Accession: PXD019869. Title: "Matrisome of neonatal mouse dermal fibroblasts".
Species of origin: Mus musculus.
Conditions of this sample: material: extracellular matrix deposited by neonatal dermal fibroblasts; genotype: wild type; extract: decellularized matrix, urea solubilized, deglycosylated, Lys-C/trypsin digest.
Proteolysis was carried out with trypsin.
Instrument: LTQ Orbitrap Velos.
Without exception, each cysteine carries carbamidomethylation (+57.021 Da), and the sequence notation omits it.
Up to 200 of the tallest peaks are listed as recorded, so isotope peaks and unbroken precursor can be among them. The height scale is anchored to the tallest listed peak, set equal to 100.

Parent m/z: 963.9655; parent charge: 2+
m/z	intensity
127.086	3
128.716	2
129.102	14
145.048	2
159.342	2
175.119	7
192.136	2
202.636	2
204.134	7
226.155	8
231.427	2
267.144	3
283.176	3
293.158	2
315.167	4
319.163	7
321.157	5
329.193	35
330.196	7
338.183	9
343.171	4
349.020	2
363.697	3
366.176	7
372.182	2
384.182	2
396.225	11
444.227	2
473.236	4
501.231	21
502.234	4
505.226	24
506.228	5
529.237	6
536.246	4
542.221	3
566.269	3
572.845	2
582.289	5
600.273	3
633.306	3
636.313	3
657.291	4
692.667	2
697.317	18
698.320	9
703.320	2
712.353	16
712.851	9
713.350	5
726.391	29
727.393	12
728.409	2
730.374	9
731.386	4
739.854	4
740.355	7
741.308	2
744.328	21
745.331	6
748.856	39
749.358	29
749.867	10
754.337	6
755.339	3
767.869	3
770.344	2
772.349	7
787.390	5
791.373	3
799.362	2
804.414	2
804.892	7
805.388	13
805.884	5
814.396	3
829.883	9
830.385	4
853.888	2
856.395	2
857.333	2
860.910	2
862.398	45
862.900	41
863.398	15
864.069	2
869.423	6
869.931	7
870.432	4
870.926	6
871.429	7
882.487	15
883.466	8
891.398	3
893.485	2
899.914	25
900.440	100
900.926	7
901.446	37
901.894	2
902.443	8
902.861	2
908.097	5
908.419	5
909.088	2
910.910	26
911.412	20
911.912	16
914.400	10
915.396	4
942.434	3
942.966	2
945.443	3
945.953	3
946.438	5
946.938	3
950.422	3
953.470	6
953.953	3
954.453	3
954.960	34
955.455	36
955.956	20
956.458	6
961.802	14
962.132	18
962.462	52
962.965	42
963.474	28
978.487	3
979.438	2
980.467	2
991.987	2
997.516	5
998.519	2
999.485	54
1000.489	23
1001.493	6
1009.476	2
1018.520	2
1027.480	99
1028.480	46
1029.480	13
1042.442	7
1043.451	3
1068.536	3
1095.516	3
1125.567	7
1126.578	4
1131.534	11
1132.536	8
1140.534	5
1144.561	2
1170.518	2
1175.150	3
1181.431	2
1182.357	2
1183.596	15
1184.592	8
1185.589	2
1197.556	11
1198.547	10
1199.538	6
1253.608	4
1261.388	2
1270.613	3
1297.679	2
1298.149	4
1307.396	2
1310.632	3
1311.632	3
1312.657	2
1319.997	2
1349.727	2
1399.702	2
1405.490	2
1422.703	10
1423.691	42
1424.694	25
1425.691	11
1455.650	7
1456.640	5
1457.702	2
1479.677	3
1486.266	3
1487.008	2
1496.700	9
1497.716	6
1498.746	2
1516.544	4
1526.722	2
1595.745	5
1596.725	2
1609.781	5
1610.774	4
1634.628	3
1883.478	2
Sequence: GERGEAGSP(+15.99)GIP(+15.99)GPKGEDGK, 0.70; or something unlisted, 0.30
Observed mass: 1925.916 Da
Assignments: 204.13 -> y2 +GK, 319.16 -> y3 +D, 505.23 -> y5 +GE, 730.37 -> y7 +PK, 787.39 -> y8 +G, 900.44 -> y9 +P(+15.99), 1183.60 -> y12 +P(+15.99)GI, 1270.61 -> y13 +S, 343.17 -> b3 +GER, 529.24 -> b5 +GE, 600.27 -> b6 +A, 657.29 -> b7 +G, 744.33 -> b8 +S, 914.40 -> b10 +P(+15.99)G, 1027.48 -> b11 +I, 1140.53 -> b12 +P(+15.99), 1197.56 -> b13 +G, 1422.70 -> b15 +PK, 740.36 -> b16^2 +G, 804.89 -> b17^2 +E, 862.40 -> b18^2 +D, 129.10 -> y1-H2O, 712.35 -> y7-H2O, 1253.61 -> y13-NH3, 1310.63 -> y14-NH3, 1009.48 -> b11-H2O, 853.89 -> b18-NH3^2, 999.49 -> a11, 954.96 -> precursor-H2O^2, 226.16 -> int. PK, 283.18 -> int. GPK, 315.17 -> int. KGE, 396.23 -> int. P(+15.99)GPK, 582.29 -> int. P(+15.99)GPKGE, 506.23 -> y5 M+1, 713.35 -> y7-H2O M+1, 745.33 -> b8 M+1, 805.39 -> b17^2 M+1, 805.88 -> b17^2 M+2, 862.90 -> b18^2 M+1, 863.40 -> b18^2 M+2, 901.45 -> y9 M+1, 902.44 -> y9 M+2, 915.40 -> b10 M+1, 955.46 -> precursor-H2O^2 M+1, 955.96 -> precursor-H2O^2 M+2, 956.46 -> precursor-H2O^2 M+3, 1000.49 -> a11 M+1, 1001.49 -> a11 M+2, 1028.48 -> b11 M+1, 1029.48 -> b11 M+2, 1184.59 -> y12 M+1, 1185.59 -> y12 M+2, 1311.63 -> y14-NH3 M+1